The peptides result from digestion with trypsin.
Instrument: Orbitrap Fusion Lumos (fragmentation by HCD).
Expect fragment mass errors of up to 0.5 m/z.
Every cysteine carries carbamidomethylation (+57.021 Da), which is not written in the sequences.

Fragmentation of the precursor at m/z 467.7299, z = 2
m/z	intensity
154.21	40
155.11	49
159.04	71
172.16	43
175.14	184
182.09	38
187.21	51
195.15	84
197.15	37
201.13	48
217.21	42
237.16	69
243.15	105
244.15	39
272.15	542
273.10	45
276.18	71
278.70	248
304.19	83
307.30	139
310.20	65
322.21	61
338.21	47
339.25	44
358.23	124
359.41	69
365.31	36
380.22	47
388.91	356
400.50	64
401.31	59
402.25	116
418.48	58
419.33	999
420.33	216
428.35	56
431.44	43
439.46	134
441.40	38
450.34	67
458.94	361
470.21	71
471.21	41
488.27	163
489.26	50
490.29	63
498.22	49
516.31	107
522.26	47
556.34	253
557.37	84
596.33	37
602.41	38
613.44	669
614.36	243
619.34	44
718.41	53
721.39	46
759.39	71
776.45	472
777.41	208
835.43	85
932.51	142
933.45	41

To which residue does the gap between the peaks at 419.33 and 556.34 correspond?
The interval measures 137.01 and matches histidine (H), residue mass 137.06.

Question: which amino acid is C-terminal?
Arginine, R.

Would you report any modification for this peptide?
Modifications to report: none.

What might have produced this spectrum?
GTYGHPFR [0.99]

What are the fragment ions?
mz,ion
175.14,y1
419.33,y3
556.34,y4
278.70,y4^2
613.44,y5
776.45,y6
388.91,y6^2
439.46,y7^2
516.31,b5
402.25,y3-NH3
759.39,y6-NH3
304.19,b3-H2O
498.22,b5-H2O
488.27,a5
307.30,y5^2 or b6^2
458.94,prec-H2O^2
420.33,y3 isotope
557.37,y4 isotope
614.36,y5 isotope
777.41,y6 isotope

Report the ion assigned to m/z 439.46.
The signal at m/z 439.46 corresponds to y7^2, namely the last 7 residues (TYGHPFR), charge 2+.

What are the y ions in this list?
y1, y3, y4, y5, y6 and y7.

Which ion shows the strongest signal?
It is y3 at m/z 419.33: the last 3 residues (PFR), charge 1+.

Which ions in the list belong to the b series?
b5.